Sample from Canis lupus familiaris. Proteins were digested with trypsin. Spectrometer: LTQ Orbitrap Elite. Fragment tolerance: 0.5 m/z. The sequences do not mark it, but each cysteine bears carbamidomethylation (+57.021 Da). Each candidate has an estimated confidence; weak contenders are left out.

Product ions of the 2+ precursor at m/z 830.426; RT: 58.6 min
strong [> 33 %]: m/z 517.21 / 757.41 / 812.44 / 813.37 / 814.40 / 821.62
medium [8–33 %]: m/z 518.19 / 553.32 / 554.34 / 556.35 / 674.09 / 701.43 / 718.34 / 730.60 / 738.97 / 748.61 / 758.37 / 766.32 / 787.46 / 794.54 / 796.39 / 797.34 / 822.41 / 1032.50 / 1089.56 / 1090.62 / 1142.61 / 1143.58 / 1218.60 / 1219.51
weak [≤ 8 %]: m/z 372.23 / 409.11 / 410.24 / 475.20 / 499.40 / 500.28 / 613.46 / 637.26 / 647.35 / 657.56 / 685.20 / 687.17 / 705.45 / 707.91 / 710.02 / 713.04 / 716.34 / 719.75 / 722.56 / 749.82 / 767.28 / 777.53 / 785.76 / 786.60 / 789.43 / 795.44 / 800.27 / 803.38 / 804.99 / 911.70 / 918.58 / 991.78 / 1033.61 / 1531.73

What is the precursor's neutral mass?
It comes to 1658.837 Da, via (m/z − 1.00728) × 2.

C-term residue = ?
Residue: lysine (K).

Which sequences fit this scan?
EALKEGGGSLAEYHAK
Confidence: 99%
Other contenders: n/a

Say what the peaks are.
500.28 [y(4)-H2O], 517.21 [y(10)++], 553.32 [b(5)-H2O], 554.34 [b(5)-NH3], 647.35 [y(5)], 674.09 [y(13)++], 701.43 [y(6)-NH3], 718.34 [y(6)], 730.60 [y(14)++], 757.41 [b(15)++], 766.32 [y(15)++], 812.44 [b(9)-NH3], 821.62 [precursor-H2O++], 918.58 [y(8)], 1032.50 [y(10)], 1033.61 [y(10) iso1], 1089.56 [y(11)], 1090.62 [y(11) iso1], 1142.61 [b(12)], 1143.58 [b(12) iso1], 1218.60 [y(12)], 1219.51 [y(12) iso1]

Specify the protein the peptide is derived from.
Apolipoprotein A-I (APOA1, P15497, Bos taurus), residues 202 to 217.

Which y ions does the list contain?
y5, y6, y8, y10, y11, y12, y13, y14 and y15.

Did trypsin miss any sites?
The missed-cleavage count is 1, with no cut after K4.